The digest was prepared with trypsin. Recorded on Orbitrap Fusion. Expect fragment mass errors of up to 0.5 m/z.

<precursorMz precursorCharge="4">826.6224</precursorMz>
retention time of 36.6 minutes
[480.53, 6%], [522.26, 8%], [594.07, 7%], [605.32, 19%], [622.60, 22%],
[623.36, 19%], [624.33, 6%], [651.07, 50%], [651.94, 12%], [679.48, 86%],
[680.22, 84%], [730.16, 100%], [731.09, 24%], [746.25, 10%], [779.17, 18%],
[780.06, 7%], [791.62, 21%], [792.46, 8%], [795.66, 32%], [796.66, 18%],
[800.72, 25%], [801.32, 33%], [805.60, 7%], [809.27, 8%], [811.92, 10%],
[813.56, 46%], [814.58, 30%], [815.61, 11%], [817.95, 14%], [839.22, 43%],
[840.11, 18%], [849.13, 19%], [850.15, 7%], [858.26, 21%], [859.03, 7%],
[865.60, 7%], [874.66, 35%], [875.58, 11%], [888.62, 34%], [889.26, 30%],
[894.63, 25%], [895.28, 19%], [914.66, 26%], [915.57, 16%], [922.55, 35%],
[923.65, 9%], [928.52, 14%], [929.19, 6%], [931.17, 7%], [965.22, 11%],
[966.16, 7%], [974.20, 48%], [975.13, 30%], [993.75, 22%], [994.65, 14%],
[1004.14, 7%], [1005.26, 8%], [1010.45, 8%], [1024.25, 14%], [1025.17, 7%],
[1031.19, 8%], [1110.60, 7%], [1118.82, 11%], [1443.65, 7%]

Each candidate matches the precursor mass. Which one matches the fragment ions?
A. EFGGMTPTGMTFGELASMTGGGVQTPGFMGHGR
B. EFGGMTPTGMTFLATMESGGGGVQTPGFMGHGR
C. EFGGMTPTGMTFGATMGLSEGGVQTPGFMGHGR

A

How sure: very high
Peak annotations: 730.16 = y15++ | 679.48 = y14++ | 651.07 = y13++ | 974.20 = b19++ | 839.22 = y17++ | 874.66 = y18++ | 795.66 = y16++ | 914.66 = b18-H2O++ | 894.63 = y27+++ | 622.60 = y12++ | 858.26 = y8+ or b17++ | 849.13 = b17-H2O++ | 605.32 = b6-H2O+ | 1024.25 = y21++ | 1031.19 = b21++ | 522.26 = b5+ | 594.07 = y11++ | 805.60 = b16-H2O++ | 1443.65 = b14+ | 931.17 = y19++ | 865.60 = y18-H2O++ | 1110.60 = b11+ | 480.53 = y9++